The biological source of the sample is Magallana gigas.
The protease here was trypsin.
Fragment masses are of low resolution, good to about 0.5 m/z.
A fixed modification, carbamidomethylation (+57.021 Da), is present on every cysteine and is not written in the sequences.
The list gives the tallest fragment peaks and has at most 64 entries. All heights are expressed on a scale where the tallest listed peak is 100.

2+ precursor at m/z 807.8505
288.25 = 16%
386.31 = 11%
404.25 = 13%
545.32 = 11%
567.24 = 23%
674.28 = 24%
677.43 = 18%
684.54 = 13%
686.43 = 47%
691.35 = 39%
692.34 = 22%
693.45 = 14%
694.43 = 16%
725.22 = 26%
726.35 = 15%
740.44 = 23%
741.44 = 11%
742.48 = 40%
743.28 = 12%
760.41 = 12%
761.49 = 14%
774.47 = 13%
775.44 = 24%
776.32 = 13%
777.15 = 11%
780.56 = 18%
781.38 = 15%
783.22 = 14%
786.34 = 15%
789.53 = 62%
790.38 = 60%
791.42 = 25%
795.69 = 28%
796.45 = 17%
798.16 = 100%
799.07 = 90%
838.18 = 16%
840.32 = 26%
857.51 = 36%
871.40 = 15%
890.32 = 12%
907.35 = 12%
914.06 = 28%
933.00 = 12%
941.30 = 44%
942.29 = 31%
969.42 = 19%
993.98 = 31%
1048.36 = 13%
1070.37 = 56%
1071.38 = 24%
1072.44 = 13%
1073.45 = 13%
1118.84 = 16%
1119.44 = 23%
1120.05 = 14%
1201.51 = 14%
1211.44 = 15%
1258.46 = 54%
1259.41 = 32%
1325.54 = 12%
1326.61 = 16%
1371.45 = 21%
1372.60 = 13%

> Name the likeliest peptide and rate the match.
1. DQLGMETDSAYEQK, probability 99%

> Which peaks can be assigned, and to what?
y3 404.25 | y4 567.24 | y6 725.22 | y7 840.32 | y8 941.30 | y9 1070.37 | y10 1201.51 | y11 1258.46 | y12 1371.45 | y12²⁺ 686.43 | b5 545.32 | b6 674.28 | b8 890.32 | b10 1048.36 | b11 1211.44 | y6 M+1 726.35 | y8 M+1 942.29 | y9 M+1 1071.38 | y11 M+1 1259.41 | y12 M+1 1372.60

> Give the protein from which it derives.
Rho GTPase-activating protein 5 (CGI_10028030, K1S493), residues 132 to 145.

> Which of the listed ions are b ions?
b5, b6, b8, b10 and b11.

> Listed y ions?
y3, y4, y6, y7, y8, y9, y10, y11 and y12.

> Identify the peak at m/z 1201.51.
m/z 1201.51 represents y10, namely the last 10 residues (METDSAYEQK), charge 1+.